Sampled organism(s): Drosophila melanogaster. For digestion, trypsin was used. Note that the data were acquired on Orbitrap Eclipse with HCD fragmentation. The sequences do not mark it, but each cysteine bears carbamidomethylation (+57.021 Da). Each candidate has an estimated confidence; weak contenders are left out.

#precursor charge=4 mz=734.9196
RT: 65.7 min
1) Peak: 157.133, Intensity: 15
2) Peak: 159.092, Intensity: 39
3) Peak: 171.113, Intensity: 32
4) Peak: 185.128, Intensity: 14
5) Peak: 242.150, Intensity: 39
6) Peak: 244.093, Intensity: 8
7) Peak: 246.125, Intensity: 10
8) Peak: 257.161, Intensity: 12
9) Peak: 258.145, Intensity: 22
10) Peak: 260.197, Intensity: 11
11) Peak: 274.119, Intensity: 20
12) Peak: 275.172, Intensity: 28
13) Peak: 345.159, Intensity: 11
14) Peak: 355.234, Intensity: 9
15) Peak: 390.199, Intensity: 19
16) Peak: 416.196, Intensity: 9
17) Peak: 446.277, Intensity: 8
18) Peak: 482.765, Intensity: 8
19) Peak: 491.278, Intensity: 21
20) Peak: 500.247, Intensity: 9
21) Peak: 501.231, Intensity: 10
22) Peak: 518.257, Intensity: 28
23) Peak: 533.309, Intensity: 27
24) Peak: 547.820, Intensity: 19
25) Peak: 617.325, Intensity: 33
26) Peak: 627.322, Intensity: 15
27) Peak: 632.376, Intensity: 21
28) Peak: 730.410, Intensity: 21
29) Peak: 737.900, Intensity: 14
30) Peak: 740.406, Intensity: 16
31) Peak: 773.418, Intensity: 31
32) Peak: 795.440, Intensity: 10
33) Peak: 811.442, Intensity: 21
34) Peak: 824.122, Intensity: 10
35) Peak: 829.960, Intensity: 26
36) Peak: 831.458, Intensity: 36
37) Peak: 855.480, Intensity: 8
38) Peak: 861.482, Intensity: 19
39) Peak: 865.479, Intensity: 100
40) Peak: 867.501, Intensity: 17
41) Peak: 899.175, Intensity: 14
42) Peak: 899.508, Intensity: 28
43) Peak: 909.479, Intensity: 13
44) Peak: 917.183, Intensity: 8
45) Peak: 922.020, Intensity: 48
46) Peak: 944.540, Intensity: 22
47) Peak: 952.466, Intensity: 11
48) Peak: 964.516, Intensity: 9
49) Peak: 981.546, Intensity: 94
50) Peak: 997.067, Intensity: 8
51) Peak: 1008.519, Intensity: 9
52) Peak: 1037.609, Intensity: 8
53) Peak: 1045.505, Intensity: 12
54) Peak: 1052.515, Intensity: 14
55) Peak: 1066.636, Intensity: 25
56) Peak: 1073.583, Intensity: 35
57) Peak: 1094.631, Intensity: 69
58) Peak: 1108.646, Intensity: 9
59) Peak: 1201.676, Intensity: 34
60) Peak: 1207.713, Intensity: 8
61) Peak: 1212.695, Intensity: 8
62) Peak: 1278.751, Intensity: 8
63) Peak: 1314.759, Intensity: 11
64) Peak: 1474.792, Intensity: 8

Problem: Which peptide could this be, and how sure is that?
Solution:
  GLAILRNENIIALACIKELTLVQDQK 99%

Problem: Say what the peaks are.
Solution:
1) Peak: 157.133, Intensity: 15 LA-CO internal
2) Peak: 159.092, Intensity: 39 ?
3) Peak: 171.113, Intensity: 32 b2
4) Peak: 185.128, Intensity: 14 LA internal
5) Peak: 242.150, Intensity: 39 b3
6) Peak: 244.093, Intensity: 8 NE internal
7) Peak: 246.125, Intensity: 10 CI-CO internal
8) Peak: 257.161, Intensity: 12 y2-H2O
9) Peak: 258.145, Intensity: 22 y2-NH3
10) Peak: 260.197, Intensity: 11 ?
11) Peak: 274.119, Intensity: 20 CI internal
12) Peak: 275.172, Intensity: 28 y2
13) Peak: 345.159, Intensity: 11 LAC internal
14) Peak: 355.234, Intensity: 9 b4
15) Peak: 390.199, Intensity: 19 y3
16) Peak: 416.196, Intensity: 9 ALAC internal
17) Peak: 446.277, Intensity: 8 ?
18) Peak: 482.765, Intensity: 8 b9-NH3++
19) Peak: 491.278, Intensity: 21 b9++
20) Peak: 500.247, Intensity: 9 y4-H2O
21) Peak: 501.231, Intensity: 10 y4-NH3
22) Peak: 518.257, Intensity: 28 y4
23) Peak: 533.309, Intensity: 27 ?
24) Peak: 547.820, Intensity: 19 b10++
25) Peak: 617.325, Intensity: 33 y5
26) Peak: 627.322, Intensity: 15 ?
27) Peak: 632.376, Intensity: 21 ?
28) Peak: 730.410, Intensity: 21 y6
29) Peak: 737.900, Intensity: 14 y12++
30) Peak: 740.406, Intensity: 16 ?
31) Peak: 773.418, Intensity: 31 y13++
32) Peak: 795.440, Intensity: 10 ?
33) Peak: 811.442, Intensity: 21 ?
34) Peak: 824.122, Intensity: 10 ?
35) Peak: 829.960, Intensity: 26 y14++
36) Peak: 831.458, Intensity: 36 y7
37) Peak: 855.480, Intensity: 8 ?
38) Peak: 861.482, Intensity: 19 y22+++
39) Peak: 865.479, Intensity: 100 y15++
40) Peak: 867.501, Intensity: 17 b8
41) Peak: 899.175, Intensity: 14 y23+++
42) Peak: 899.508, Intensity: 28 y23+++ M+1
43) Peak: 909.479, Intensity: 13 ?
44) Peak: 917.183, Intensity: 8 ?
45) Peak: 922.020, Intensity: 48 y16++
46) Peak: 944.540, Intensity: 22 y8
47) Peak: 952.466, Intensity: 11 ?
48) Peak: 964.516, Intensity: 9 b9-NH3
49) Peak: 981.546, Intensity: 94 b9
50) Peak: 997.067, Intensity: 8 b18++
51) Peak: 1008.519, Intensity: 9 ?
52) Peak: 1037.609, Intensity: 8 ?
53) Peak: 1045.505, Intensity: 12 ?
54) Peak: 1052.515, Intensity: 14 ?
55) Peak: 1066.636, Intensity: 25 a10
56) Peak: 1073.583, Intensity: 35 y9
57) Peak: 1094.631, Intensity: 69 b10
58) Peak: 1108.646, Intensity: 9 ?
59) Peak: 1201.676, Intensity: 34 y10
60) Peak: 1207.713, Intensity: 8 b11
61) Peak: 1212.695, Intensity: 8 ?
62) Peak: 1278.751, Intensity: 8 b12
63) Peak: 1314.759, Intensity: 11 y11
64) Peak: 1474.792, Intensity: 8 y12

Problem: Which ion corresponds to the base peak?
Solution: The peak at m/z 865.479 belongs to y15++, i.e. the last 15 residues (ALACIKELTLVQDQK), charge 2+.

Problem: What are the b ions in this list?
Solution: b2, b3, b4, b8, b9, b10, b11, b12 and b18.

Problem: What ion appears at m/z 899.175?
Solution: Assignment for m/z 899.175: y23+++, i.e. the last 23 residues (ILRNENIIALACIKELTLVQDQK), charge 3+.